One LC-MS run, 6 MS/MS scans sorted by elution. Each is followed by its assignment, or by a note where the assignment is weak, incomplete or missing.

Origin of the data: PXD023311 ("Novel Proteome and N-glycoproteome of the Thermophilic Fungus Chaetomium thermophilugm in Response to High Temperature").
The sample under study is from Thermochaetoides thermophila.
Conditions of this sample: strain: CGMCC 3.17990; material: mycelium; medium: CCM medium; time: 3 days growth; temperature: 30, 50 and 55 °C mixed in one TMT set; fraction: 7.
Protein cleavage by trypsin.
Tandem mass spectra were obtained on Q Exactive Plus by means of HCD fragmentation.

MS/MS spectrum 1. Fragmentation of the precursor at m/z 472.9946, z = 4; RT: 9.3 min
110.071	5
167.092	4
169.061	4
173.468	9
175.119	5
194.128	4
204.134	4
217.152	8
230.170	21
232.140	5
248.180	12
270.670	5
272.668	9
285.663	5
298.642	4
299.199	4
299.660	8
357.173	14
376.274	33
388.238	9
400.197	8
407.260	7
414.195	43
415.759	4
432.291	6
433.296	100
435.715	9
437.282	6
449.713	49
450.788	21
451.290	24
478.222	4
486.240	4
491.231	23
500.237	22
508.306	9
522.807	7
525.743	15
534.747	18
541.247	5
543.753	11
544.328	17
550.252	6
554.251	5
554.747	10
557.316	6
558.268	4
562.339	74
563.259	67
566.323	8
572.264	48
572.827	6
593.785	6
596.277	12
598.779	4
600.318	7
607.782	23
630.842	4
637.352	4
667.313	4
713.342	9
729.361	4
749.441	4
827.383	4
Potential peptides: unassigned

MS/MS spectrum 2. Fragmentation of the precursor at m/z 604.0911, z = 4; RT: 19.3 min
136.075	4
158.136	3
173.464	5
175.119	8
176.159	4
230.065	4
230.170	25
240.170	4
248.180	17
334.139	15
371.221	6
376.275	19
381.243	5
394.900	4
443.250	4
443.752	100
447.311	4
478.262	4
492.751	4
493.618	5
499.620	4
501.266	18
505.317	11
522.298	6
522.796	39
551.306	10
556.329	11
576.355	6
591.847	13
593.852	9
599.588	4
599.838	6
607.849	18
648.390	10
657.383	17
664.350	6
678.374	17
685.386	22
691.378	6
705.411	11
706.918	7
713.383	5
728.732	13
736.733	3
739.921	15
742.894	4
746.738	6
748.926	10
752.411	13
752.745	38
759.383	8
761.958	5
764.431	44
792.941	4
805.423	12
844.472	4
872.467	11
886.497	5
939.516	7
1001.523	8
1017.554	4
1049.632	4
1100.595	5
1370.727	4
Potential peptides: no peptide assigned

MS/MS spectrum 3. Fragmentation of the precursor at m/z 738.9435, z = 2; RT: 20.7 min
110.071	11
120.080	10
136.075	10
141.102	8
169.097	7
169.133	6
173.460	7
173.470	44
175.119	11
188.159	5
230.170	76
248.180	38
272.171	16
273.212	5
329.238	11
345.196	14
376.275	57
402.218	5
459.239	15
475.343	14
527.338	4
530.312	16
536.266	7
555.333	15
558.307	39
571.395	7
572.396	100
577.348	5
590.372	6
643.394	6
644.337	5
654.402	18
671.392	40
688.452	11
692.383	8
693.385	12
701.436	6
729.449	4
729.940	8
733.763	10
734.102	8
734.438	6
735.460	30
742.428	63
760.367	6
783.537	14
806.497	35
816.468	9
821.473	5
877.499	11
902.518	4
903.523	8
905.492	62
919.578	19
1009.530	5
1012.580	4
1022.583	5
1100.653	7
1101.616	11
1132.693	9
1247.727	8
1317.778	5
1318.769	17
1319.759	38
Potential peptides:
  (+229.16)-DRGAYLPVK(+229.16) - doubtful, 20%
  (+229.16)-DRGALYPVK(+229.16) - doubtful, 10%
These differ by one swap of neighbours.
Annotated peaks, taking the likeliest candidate: 136.075 imm Y | 230.170 intact tag | 345.196 b1 | 376.275 y1 | 475.343 y2 | 572.396 y3 | 729.940 precursor-H2O++ | 919.578 y6 | 1101.616 b8 | 1132.693 y8

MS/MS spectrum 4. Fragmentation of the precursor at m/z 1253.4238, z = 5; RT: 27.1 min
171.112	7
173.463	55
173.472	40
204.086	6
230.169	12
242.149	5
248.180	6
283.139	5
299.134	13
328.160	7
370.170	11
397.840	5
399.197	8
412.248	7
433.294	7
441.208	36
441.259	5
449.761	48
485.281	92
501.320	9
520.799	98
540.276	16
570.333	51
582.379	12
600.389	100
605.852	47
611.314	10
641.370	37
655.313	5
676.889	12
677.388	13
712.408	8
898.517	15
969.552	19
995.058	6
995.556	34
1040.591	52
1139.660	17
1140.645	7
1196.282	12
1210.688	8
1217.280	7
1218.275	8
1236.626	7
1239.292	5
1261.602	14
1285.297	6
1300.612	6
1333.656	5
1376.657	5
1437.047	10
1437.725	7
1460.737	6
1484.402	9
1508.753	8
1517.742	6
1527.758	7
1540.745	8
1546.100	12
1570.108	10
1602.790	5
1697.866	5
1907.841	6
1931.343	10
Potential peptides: none found

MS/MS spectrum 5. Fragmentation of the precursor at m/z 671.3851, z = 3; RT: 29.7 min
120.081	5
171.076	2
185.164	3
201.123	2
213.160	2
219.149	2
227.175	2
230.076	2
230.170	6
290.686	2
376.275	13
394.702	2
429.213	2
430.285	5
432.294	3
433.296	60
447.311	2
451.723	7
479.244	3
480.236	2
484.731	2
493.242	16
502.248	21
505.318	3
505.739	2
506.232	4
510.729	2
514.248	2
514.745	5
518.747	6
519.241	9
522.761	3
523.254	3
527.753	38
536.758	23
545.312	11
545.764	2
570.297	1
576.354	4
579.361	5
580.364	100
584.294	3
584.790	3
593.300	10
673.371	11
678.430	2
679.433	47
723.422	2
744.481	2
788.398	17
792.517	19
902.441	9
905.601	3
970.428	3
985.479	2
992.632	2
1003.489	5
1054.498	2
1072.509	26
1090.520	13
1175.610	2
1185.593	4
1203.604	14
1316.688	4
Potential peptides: unknown

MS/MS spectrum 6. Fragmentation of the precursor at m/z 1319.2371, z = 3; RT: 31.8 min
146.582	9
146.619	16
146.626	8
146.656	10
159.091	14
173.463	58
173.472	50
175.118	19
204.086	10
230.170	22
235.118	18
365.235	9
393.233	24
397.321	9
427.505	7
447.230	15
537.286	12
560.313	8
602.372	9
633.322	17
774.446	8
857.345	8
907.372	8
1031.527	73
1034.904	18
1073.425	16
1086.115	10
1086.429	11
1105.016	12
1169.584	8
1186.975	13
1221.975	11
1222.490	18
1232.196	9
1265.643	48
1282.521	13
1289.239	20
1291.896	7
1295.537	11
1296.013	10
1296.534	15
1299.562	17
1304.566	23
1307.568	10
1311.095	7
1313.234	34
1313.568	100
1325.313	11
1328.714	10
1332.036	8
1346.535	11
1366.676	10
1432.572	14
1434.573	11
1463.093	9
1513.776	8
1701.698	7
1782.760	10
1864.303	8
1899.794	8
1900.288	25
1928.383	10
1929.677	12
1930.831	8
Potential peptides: none found